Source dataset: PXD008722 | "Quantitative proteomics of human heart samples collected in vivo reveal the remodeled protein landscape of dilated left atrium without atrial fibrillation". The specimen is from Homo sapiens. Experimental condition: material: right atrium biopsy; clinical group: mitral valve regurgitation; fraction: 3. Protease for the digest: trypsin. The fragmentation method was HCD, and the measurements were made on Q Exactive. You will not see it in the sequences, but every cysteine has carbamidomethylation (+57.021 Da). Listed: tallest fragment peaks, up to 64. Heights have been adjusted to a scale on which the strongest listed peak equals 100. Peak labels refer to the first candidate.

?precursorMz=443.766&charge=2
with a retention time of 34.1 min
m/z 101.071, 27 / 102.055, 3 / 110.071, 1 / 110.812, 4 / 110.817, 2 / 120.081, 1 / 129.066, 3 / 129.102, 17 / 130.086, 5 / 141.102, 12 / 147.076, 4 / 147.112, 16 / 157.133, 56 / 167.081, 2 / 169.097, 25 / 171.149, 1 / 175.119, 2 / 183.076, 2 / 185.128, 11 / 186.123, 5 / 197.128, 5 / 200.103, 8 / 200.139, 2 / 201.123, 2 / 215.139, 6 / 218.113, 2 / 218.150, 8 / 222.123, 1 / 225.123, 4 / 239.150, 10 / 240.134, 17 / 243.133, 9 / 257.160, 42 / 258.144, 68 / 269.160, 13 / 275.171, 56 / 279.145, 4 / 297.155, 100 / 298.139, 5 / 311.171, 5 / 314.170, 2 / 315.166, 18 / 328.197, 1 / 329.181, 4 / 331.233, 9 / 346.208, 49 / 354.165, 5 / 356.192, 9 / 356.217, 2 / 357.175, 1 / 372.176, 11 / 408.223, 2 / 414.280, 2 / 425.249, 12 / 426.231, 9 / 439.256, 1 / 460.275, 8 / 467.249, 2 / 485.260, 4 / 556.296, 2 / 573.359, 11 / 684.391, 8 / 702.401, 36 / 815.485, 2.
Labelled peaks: 147.112 [y1] | 218.150 [y2] | 331.233 [y3] | 460.275 [y4] | 573.359 [y5] | 702.401 [y6] | 815.485 [y7] | 185.128 [b2] | 314.170 [b3] | 556.296 [b5] | 129.102 [y1-H2O] | 130.086 [y1-NH3] | 200.139 [y2-H2O] | 201.123 [y2-NH3] | 684.391 [y6-H2O] | 157.133 [a2] | 354.165 [internal EIE-H2O] | 356.217 [internal IEI] | 372.176 [internal EIE] | 485.260 [internal IEIE] | 102.055 [imm. E]
Best match: AIEIELAK
Conf.: confident
Mods: none
Formula: C40H71N9O13
Intensity explained: 28%
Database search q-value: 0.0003
Source protein: Dystonin (DST, Q03001)
Location: 6412-6419
Measured neutral mass: 885.517 Da
Order not shown by the fragments: none